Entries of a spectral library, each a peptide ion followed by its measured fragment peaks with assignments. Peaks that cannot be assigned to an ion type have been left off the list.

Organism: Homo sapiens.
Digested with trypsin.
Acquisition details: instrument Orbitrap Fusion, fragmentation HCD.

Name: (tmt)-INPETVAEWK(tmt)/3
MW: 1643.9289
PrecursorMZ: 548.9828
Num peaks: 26
159.091 36 imm W
173.091 8 int(AE-CO)
173.129 8 int(TV-CO)
183.112 5 int(TV-H2O)
199.107 6 int(PE-CO)
201.087 6 int(AE)
201.123 5 int(TV)
227.103 7 int(PE)
230.169 56 cleaved tag
273.168 15 y2-NH3 2+
315.259 9 a1
343.253 19 b1
376.275 83 y1
457.296 100 b2
562.353 62 y2
655.392 9 a4
673.390 8 y3-H2O
683.389 39 b4
691.395 29 y3
756.441 10 a5
762.437 29 y4
766.428 47 b5-H2O
784.438 37 b5
855.512 4 a6
883.509 10 b6
954.547 5 b7
P(correct): 0.99

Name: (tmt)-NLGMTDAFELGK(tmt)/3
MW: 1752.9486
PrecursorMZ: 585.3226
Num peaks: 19
120.080 86 imm F
217.081 12 int(TD)
230.169 86 cleaved tag
249.124 7 int(FE-CO)
277.116 8 int(FE)
344.212 13 b1
376.277 29 y1
433.296 100 y2
457.292 10 b2
514.319 35 b3
546.381 46 y3
645.354 25 b4
657.413 8 y4-H2O
675.426 16 y4
746.417 8 b5
861.432 65 b6
932.471 35 b7
1079.531 7 b8
1208.585 6 b9
P(correct): 0.99

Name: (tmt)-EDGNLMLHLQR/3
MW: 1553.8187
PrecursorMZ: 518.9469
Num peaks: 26
158.093 3 y1-NH3
175.119 31 y1
223.155 11 int(LH-CO)
230.170 24 cleaved tag
242.150 5 int(LQ)
251.150 23 int(LH)
277.164 22 y4 2+
286.150 7 y2-NH3
303.177 10 y2
359.213 6 b1
364.233 6 int(LHL)
416.261 32 y3
474.241 15 b2
492.294 3 int(LHLQ)
531.260 18 b3
536.292 7 y4-NH3
553.319 51 y4
617.307 18 a4
645.303 100 b4
666.404 38 y5
730.393 20 a5
758.390 41 b5
797.440 18 y6
861.435 5 a6
889.424 17 b6
910.529 3 y7
P(correct): 0.99